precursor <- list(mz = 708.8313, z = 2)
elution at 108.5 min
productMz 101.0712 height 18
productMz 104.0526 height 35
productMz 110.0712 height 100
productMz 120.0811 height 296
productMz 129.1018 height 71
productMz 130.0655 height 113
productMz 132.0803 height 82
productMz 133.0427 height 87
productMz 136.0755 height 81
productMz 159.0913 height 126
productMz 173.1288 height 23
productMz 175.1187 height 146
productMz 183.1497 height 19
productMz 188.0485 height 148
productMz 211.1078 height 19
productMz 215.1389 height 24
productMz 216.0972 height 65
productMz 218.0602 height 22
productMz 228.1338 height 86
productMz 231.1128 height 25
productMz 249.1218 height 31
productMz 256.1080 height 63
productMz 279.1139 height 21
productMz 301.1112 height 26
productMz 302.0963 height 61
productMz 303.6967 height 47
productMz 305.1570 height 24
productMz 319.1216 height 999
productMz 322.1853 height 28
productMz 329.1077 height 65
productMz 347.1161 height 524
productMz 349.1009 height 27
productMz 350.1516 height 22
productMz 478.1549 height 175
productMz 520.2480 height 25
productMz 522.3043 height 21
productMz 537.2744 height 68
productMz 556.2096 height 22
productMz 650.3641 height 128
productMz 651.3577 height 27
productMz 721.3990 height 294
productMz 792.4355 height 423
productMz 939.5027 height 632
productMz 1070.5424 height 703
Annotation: 175.1187: y1, 322.1853: y2, 537.2744: y4, 650.3641: y5, 721.3990: y6, 792.4355: y7, 939.5027: y8, 1070.5424: y9, 347.1161: b2, 478.1549: b3, 305.1570: y2-NH3, 520.2480: y4-NH3, 329.1077: b2-H2O, 133.0427: a1, 319.1216: a2, 216.0972: internal NT, 228.1338: internal LN, 231.1128: internal TF-H2O, 249.1218: internal TF, 279.1139: internal MF, 350.1516: internal MFA, 104.0526: Imm-M, 120.0811: Imm-F, 159.0913: Imm-W
Interpretation: C(+57.02)WMFAALNTFR - 99%
Organism: Streptococcus mutans | Neutral mass: 1415.648 Da | Order taken from the database: C1-W2, N8-T9

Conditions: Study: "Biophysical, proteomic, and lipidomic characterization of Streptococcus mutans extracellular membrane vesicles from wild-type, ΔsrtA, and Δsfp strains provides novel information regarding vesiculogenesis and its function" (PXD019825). The sample comes from Streptococcus mutans serotype C. Experimental condition: material: cytoplasmic membrane; medium: Terleckyj defined medium; genotype: srtA deletion. Digestion enzyme: trypsin. The experiment used Q Exactive HF as its mass spectrometer.